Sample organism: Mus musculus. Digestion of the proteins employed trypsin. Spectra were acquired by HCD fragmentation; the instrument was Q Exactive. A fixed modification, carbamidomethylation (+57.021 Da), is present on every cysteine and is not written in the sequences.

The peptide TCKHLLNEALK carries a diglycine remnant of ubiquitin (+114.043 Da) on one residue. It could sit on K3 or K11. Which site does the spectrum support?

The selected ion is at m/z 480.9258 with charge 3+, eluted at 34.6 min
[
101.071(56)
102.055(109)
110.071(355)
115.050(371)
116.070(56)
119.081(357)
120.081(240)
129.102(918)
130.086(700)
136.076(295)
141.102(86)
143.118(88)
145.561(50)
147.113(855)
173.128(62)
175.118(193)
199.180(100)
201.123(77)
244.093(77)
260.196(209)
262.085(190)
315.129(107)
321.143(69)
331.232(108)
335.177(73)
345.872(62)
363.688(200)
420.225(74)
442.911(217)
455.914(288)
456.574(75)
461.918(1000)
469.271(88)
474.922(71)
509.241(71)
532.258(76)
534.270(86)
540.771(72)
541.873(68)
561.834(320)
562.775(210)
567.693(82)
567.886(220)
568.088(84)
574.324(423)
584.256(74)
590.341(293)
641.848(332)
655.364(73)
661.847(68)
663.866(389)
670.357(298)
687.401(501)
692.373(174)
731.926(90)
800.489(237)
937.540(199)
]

The ion evidence from y1 at 147.113, y6 at 687.401 and y7 at 800.489 matches a modified K3 and not a modification on K11. Site = K3; peptide = TCK(+114.04)HLLNEALK.

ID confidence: almost certain
Labelled peaks: immonium E 102.055, immonium H 110.071, y1-18 129.102, y1-17 130.086, y1 147.113, y2 260.196, b2 262.085, internal NEA 315.129, b4^2 321.143, y3 331.232, y8^2 469.271, precursor-18^3 474.922, y5 574.324, y9^2 590.341, y10-17^2 661.847, y10^2 670.357, y6 687.401, y7 800.489, y8 937.540